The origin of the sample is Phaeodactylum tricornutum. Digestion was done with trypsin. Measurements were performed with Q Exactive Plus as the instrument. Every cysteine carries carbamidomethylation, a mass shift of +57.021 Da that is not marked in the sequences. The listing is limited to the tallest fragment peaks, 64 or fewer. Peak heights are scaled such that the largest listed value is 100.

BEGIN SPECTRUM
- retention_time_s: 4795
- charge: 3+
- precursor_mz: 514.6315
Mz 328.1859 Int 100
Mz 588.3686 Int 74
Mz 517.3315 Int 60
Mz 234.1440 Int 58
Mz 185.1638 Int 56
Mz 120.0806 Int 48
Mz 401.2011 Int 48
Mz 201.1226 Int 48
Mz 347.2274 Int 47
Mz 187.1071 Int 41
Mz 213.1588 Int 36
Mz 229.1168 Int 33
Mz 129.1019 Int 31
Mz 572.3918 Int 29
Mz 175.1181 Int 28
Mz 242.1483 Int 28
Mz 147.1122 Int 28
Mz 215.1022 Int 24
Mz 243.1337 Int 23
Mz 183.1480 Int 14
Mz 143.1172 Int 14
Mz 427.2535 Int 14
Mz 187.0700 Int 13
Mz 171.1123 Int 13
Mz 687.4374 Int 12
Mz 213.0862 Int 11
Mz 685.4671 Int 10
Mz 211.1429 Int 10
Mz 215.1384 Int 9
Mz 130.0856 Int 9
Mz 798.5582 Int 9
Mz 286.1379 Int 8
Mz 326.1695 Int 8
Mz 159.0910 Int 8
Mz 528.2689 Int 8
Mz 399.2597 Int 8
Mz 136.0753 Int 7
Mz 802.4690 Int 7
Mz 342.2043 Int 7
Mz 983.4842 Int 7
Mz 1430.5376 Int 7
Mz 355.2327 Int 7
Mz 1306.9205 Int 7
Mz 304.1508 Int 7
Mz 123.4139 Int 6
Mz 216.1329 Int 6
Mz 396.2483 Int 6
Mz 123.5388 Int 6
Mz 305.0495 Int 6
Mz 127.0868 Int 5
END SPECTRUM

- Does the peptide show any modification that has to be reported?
  Negative.

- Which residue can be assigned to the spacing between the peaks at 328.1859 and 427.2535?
  With a residue mass of 99.0684, valine (V) matches the gap of 99.0676.

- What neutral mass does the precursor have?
  M = (m/z − 1.00728) × 3 = 1540.873 Da.

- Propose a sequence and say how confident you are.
  * VLDVLEADVAGILSK: secure, 99%

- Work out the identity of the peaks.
  129.1019: y(1)-H2O
130.0856: y(1)-NH3
143.1172: int(VA-CO)
147.1122: y(1)
171.1123: int(VA)
185.1638: a(2)
187.0700: int(AD)
187.1071: int(DV-CO)
201.1226: int(LS)
213.1588: b(2)
215.1022: int(DV)
215.1384: int(LE-CO)
216.1329: y(2)-H2O
229.1168: int(LD)
234.1440: y(2)
242.1483: int(AGI)
243.1337: int(LE)
286.1379: int(ADV)
328.1859: b(3)
347.2274: y(3)
355.2327: int(AGIL)
399.2597: a(4)
427.2535: b(4)
517.3315: y(5)
588.3686: y(6)
687.4374: y(7)
802.4690: y(8)

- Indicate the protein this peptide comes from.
  Uncharacterized protein (PHATRDRAFT_42758, B7FPF6), residues 659 to 673.